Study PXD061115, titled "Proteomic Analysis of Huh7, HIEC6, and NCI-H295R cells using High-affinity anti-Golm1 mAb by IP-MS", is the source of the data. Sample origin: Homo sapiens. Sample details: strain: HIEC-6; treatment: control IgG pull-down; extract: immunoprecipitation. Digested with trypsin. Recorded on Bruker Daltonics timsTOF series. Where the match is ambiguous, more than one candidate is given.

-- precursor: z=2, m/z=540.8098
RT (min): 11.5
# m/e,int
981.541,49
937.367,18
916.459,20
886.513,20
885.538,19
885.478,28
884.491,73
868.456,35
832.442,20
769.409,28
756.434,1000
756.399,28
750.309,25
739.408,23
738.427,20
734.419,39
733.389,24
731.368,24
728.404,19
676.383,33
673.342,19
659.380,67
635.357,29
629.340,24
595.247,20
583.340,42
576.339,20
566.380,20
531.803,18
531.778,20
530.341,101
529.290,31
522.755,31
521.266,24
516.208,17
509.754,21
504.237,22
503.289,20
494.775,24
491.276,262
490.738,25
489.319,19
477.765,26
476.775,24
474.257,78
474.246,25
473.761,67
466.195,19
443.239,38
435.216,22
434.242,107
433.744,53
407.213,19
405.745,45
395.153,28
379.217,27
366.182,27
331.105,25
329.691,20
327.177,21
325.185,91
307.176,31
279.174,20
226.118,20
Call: VPQPEGLGRK - 0.99
Modifications: none | Chemical formula: C47H81N15O14 | Calculated mass: 1079.6087 Da | Precursor error: -3.4 ppm | Intensity explained: 56% | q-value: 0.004 | Precursor neutral mass: 1079.605 Da | Stretches of unproven order: G6-K10
Ions assigned: 226.118 internal PQ | 307.176 b3-H2O | 325.185 b3 | 433.744 y8-H2O²⁺ | 491.276 y9²⁺ | 530.341 y5 | 531.803 parent-H2O²⁺ | 659.380 y6 | 738.427 y7-H2O | 739.408 y7-NH3 | 756.434 y7 | 884.491 y8 | 981.541 y9